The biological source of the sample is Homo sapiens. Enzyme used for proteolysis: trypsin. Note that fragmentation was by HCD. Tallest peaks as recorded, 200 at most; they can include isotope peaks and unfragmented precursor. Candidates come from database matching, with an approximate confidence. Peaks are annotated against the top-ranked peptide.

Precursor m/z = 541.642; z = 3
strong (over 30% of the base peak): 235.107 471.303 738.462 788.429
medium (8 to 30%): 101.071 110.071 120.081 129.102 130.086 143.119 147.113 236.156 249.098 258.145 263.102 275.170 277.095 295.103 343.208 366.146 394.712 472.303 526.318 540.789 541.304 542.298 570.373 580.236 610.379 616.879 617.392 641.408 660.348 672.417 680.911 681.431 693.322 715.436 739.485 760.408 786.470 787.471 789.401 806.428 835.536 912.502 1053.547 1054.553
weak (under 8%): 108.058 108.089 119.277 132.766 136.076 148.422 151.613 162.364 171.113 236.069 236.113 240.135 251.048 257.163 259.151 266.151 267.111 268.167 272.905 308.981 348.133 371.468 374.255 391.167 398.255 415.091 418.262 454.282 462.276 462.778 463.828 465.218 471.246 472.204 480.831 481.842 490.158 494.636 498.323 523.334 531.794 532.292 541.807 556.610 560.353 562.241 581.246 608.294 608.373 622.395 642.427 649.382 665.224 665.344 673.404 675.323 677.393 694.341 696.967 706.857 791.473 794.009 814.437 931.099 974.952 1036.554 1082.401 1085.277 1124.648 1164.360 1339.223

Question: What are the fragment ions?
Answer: 147.11 is y1, 374.26 is y3, 471.30 is y4, 236.16 is y4²⁺, 570.37 is y5, 641.41 is y6, 738.46 is y7, 418.26 is y8²⁺, 616.88 is y11²⁺, 680.91 is y12²⁺, 263.10 is b2, 391.17 is b3, 660.35 is b5, 394.71 is b6²⁺, 1053.55 is b9, 129.10 is y1-H2O, 130.09 is y1-NH3, 454.28 is y4-NH3, 608.37 is y11-NH3²⁺, 235.11 is a2, 266.15 is int(PPA), 268.17 is int(PAV), 101.07 is imm Q, 120.08 is imm F, 236.11 is a2 13C, 472.30 is y4 13C, 1054.55 is b9 13C

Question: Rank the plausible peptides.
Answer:
* DFQLRQPPAVPARK - 0.99

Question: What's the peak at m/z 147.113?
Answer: m/z 147.113 represents y1, namely the last residue (K), charge 1+.

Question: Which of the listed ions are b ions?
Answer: b2, b3, b5, b6 and b9.